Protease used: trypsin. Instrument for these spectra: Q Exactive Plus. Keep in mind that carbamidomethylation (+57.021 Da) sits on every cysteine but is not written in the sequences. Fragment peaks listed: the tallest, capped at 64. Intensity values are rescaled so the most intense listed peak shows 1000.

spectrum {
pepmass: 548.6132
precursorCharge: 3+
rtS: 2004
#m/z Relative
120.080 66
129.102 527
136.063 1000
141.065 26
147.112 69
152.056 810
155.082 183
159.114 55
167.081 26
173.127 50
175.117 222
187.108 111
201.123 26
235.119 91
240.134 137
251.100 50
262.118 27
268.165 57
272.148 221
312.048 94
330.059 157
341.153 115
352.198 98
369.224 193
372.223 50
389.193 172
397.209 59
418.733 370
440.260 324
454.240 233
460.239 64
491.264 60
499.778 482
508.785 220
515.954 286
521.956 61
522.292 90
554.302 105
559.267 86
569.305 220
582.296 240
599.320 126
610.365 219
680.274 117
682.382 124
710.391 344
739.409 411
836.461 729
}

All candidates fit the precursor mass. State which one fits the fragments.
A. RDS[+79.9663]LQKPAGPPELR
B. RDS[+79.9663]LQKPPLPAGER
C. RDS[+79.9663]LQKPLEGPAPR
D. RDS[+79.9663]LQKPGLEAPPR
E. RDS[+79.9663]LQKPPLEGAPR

It is D, RDS[+79.9663]LQKPGLEAPPR.

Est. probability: 99%
Peak assignments:
  155.082 int. PG
  175.117 y1
  268.165 int. PGL
  341.153 b3-H3PO4
  352.198 y3-NH3
  369.224 y3
  397.209 int. PGLE
  418.733 y8++
  440.260 y4
  454.240 b4-H3PO4
  515.954 precursor-H3PO4+++
  569.305 y5
  582.296 b5-H3PO4
  680.274 b5
  682.382 y6
  710.391 b6-H3PO4
  739.409 y7
  836.461 y8